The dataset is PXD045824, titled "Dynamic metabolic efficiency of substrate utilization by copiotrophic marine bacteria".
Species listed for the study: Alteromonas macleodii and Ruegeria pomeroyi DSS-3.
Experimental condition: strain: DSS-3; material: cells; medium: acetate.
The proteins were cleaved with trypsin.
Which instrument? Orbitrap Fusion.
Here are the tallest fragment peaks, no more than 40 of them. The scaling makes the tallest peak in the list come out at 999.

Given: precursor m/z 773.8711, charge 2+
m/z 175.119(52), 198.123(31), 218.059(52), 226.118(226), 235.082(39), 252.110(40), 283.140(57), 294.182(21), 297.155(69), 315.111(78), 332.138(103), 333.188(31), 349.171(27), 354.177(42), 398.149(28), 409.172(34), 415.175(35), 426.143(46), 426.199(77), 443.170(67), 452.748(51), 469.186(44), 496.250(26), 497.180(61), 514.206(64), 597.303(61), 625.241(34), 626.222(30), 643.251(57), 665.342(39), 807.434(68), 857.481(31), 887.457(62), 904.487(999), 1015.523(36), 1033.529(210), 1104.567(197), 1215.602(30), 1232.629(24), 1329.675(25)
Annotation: 175.119 y1; 198.123 int(PQ-CO); 218.059 b2; 226.118 int(PQ); 283.140 int(GPQ); 297.155 int(PQA); 315.111 b3; 333.188 y3; 354.177 int(GPQA); 415.175 a4; 426.143 b4-NH3; 426.199 int(PQAE); 443.170 b4; 452.748 y8^2; 496.250 y4; 497.180 b5-NH3; 514.206 b5; 597.303 y5; 625.241 b6-H2O; 626.222 b6-NH3; 643.251 b6; 665.342 y12^2; 807.434 y7; 887.457 y8-NH3; 904.487 y8; 1015.523 y9-H2O; 1033.529 y9; 1104.567 y10; 1215.602 y11-NH3; 1232.629 y11; 1329.675 y12
Match: C(cam)GPQAEPPITYGTR
Confidence in the match: secure
Mods: carbamidomethylation on C1
Mass error: +2.0 ppm
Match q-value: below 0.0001
Organism: Ruegeria pomeroyi
Stretches of unproven order: C1-G2, P8-I9, G12-T13